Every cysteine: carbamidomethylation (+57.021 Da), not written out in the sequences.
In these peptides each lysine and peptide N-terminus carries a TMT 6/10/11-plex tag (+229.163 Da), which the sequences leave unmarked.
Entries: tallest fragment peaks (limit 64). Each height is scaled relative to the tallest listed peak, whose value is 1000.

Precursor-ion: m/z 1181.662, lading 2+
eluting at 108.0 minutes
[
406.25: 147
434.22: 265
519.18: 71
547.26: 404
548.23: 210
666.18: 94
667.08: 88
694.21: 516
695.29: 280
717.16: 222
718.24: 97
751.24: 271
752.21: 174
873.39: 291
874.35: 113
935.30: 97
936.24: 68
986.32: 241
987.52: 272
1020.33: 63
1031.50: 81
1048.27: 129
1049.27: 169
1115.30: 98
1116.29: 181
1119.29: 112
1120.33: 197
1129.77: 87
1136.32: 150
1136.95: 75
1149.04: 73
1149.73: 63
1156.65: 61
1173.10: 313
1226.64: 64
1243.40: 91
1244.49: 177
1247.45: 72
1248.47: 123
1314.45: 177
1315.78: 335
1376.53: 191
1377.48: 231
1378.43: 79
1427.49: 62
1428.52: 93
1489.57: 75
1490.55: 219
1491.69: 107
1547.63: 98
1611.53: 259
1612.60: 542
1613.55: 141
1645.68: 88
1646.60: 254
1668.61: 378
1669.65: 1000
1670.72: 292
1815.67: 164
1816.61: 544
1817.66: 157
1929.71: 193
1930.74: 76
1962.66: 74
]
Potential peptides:
- GFLFGPSLAQELGVGCVLIR	99%
Modifications: only the fixed ones; Elemental formula: C106[13C]4H177N26[15N]O28S; Intensity explained: 43%; Bond coverage: 11 of 19; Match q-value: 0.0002; Source protein: Adenine phosphoribosyltransferase (Aprt, P08030); Residues: 68-87; Order not shown by the fragments: G1-F2, P6-S7, G13-V14, G15-R20
Peaks accounted for:
[
406.25: 147 "a2"
434.22: 265 "b2"
519.18: 71 "a3"
547.26: 404 "b3"
548.23: 210 "n/a"
666.18: 94 "a4"
667.08: 88 "n/a"
694.21: 516 "b4"
695.29: 280 "b4 iso1"
717.16: 222 "y6"
718.24: 97 "y6 iso1"
751.24: 271 "b5"
752.21: 174 "n/a"
873.39: 291 "y8"
874.35: 113 "y8 iso1"
935.30: 97 "b7"
936.24: 68 "b7 iso1"
986.32: 241 "y9"
987.52: 272 "n/a"
1020.33: 63 "a8"
1031.50: 81 "n/a"
1048.27: 129 "b8"
1049.27: 169 "n/a"
1115.30: 98 "y10"
1116.29: 181 "n/a"
1119.29: 112 "b9"
1120.33: 197 "n/a"
1129.77: 87 "n/a"
1136.32: 150 "n/a"
1136.95: 75 "n/a"
1149.04: 73 "n/a"
1149.73: 63 "n/a"
1156.65: 61 "n/a"
1173.10: 313 "n/a"
1226.64: 64 "y11-NH3"
1243.40: 91 "y11"
1244.49: 177 "n/a"
1247.45: 72 "b10"
1248.47: 123 "n/a"
1314.45: 177 "y12"
1315.78: 335 "n/a"
1376.53: 191 "b11"
1377.48: 231 "n/a"
1378.43: 79 "n/a"
1427.49: 62 "y13"
1428.52: 93 "n/a"
1489.57: 75 "b12"
1490.55: 219 "n/a"
1491.69: 107 "n/a"
1547.63: 98 "n/a"
1611.53: 259 "y15"
1612.60: 542 "n/a"
1613.55: 141 "n/a"
1645.68: 88 "b14"
1646.60: 254 "n/a"
1668.61: 378 "y16"
1669.65: 1000 "n/a"
1670.72: 292 "n/a"
1815.67: 164 "y17"
1816.61: 544 "n/a"
1817.66: 157 "n/a"
1929.71: 193 "n/a"
1930.74: 76 "n/a"
1962.66: 74 "n/a"
]

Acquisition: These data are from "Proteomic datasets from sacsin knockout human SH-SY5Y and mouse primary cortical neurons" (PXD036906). Taxon: Mus musculus. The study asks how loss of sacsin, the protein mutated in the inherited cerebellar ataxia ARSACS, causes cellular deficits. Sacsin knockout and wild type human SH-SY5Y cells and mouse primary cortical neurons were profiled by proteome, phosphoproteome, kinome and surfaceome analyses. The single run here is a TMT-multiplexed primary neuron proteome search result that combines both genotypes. The enzyme used for digestion was trypsin. Precursors were fragmented using CID. Fragment tolerance: 0.5 m/z.